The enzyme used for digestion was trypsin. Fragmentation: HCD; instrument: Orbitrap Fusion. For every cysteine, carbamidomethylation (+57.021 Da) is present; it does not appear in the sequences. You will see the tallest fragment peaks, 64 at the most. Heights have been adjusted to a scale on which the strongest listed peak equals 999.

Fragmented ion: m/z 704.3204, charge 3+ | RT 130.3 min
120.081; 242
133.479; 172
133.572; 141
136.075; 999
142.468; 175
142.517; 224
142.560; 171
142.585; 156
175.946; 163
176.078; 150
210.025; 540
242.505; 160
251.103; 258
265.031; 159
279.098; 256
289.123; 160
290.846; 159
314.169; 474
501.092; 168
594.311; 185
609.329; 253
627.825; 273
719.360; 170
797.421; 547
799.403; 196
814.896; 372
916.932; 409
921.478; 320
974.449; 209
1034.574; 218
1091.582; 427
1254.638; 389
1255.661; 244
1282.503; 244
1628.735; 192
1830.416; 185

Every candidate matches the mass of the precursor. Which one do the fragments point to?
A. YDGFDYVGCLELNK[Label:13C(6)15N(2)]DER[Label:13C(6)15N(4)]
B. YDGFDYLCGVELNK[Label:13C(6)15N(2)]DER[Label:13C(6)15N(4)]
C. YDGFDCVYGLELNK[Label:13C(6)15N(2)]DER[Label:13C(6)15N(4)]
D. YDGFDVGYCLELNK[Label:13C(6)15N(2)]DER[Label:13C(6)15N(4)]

Option: C; peptide: YDGFDCVYGLELNK[Label:13C(6)15N(2)]DER[Label:13C(6)15N(4)]. A count of matched b and y ions gives 7 for A, 6 for B, 10 for C and 7 for D.

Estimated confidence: very strong, 99%
Explained peaks:
  120.08 F immonium
  136.08 Y immonium
  251.10 a2
  279.10 b2
  314.17 y2
  627.83 y10²⁺
  814.90 y13²⁺
  916.93 y15²⁺
  921.48 y7
  974.45 y16²⁺
  1034.57 y8
  1091.58 y9
  1254.64 y10